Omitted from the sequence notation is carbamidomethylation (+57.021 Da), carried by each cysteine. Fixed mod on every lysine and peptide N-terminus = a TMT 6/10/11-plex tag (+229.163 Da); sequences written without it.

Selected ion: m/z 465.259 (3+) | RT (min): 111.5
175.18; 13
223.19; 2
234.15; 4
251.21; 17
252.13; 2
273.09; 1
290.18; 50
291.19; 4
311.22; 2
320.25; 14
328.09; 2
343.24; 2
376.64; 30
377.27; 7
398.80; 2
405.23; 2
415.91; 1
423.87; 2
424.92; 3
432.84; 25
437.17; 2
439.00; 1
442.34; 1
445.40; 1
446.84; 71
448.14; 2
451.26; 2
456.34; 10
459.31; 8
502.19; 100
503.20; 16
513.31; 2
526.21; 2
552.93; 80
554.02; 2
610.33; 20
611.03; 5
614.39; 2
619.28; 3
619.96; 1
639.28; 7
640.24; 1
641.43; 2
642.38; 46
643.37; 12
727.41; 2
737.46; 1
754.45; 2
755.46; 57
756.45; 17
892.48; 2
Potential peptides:
#1 IIGELHPDDR: 99%
Modifications: only the fixed ones
Elemental formula: C58[13C]4H101N16[15N]O19
Calculated mass: 1392.7564 Da
Intensity explained: 84%
Cleavages seen: 7 of 9
Measured neutral mass: 1392.755 Da
Specificity: one end was not made by the enzyme
Fragment assignments: y1 at 175.18; y2 at 290.18; y3 at 405.23; y4 at 502.19; y5 at 639.28; y5 2+ at 320.25; y6 2+ at 376.64; b2 at 456.34; b4 at 642.38; b5 at 755.46; b6 at 892.48; b6 2+ at 446.84; b8 2+ at 552.93; b9 2+ at 610.33; a4 at 614.39; precursor-H2O 3+ at 459.31; y4 isotope at 503.20; y5 isotope at 640.24; b4 isotope at 643.37; b5 isotope at 756.45

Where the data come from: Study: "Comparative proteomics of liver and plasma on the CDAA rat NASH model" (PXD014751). Origin (species): Rattus norvegicus. Sample conditions: strain: Han Wistar (RjHan:WI); time: 12 weeks on diet; diet: CDAA and CSAA animals mixed in one TMT plex. Protein cleavage by trypsin. Fragmentation was carried out by CID, with Orbitrap Fusion Lumos as the instrument. Fragment tolerance: 0.5 m/z.